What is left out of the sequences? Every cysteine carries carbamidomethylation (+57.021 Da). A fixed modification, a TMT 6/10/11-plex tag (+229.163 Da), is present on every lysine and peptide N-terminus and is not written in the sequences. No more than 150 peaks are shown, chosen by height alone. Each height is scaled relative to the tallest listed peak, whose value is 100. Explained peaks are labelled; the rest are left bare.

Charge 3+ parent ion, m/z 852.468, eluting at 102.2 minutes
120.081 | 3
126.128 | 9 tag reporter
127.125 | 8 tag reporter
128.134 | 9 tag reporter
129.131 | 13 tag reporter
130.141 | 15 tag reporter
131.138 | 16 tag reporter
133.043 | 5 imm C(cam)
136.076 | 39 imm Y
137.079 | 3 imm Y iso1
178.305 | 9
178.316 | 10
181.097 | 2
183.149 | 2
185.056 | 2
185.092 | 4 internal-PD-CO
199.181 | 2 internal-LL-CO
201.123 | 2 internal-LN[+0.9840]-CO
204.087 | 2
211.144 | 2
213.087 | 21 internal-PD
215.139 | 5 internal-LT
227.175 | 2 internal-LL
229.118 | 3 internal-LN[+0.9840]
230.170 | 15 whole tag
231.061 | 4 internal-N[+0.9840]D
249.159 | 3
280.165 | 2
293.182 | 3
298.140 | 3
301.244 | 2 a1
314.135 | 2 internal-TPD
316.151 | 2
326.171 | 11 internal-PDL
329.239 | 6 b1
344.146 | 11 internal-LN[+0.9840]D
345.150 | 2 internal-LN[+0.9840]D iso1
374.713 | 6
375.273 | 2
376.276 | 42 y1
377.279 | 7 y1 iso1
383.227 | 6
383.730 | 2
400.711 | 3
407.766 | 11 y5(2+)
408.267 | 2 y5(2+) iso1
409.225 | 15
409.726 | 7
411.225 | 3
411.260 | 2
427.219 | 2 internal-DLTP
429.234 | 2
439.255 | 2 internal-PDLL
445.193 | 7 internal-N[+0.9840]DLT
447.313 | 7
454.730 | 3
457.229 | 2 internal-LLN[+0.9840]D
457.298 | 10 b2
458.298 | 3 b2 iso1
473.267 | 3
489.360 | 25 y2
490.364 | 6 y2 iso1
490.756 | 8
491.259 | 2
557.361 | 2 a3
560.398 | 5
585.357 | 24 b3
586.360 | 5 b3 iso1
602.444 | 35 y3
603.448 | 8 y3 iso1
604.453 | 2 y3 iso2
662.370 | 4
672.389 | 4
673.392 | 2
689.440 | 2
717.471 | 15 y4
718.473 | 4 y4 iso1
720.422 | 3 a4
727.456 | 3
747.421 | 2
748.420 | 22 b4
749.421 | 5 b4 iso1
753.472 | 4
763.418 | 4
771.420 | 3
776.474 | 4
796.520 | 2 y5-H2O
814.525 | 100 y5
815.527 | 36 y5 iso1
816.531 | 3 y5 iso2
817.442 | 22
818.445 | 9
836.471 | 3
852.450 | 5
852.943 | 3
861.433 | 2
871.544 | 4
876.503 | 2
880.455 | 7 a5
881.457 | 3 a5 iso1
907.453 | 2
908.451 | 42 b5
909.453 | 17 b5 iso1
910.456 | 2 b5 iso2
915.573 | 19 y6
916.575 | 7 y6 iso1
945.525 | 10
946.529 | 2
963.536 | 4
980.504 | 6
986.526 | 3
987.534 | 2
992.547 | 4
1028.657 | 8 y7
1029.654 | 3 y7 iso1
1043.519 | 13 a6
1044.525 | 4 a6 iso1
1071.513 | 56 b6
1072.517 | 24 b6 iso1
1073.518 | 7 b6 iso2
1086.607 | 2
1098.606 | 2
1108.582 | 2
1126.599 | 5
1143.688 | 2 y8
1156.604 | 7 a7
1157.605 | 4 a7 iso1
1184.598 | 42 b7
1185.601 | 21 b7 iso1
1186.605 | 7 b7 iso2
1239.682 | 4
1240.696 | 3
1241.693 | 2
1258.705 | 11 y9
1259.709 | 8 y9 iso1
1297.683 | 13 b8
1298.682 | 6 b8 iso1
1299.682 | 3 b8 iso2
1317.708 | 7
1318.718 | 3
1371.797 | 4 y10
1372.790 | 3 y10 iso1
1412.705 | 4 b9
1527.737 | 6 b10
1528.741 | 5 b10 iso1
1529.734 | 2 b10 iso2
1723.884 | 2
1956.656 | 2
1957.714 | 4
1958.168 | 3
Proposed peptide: VQQYCYLLN[+0.9840]DLTPDLLK (confident, 99%)
PTMs: deamidation on N9; Intensity explained: 77%; Bond coverage: 16 of 16; Precursor neutral mass: 2554.382 Da

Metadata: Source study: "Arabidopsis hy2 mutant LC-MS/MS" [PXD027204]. The sample material stems from Arabidopsis thaliana. The digesting enzyme was trypsin. Fragmentation by HCD; spectra measured on Orbitrap Fusion Lumos.